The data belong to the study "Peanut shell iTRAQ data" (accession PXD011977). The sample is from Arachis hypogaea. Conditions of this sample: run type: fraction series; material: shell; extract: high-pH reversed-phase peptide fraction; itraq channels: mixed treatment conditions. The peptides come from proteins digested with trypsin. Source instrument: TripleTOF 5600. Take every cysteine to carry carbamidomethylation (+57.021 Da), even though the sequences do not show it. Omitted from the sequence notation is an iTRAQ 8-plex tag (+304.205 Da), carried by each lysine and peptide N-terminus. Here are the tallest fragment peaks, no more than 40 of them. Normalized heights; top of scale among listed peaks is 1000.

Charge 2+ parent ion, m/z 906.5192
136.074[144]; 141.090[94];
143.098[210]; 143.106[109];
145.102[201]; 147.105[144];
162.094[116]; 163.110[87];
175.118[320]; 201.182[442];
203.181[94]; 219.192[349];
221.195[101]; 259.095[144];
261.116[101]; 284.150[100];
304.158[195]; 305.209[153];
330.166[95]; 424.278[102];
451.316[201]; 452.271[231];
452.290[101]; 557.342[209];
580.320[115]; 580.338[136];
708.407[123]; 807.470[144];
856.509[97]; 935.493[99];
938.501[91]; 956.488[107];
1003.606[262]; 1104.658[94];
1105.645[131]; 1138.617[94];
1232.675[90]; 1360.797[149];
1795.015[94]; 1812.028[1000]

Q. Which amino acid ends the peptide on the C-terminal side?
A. Residue: arginine (R).

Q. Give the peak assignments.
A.
y1	175.118
y5	557.342
y8	856.509
y9	1003.606
y10	1104.658
b1	452.290
b2	580.338
b3	708.407
b5-18	938.501
b7-18	1138.617
a1	424.278

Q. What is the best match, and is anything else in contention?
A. FQQTFVTVPATLR
Confidence: secure
Other candidates: none in contention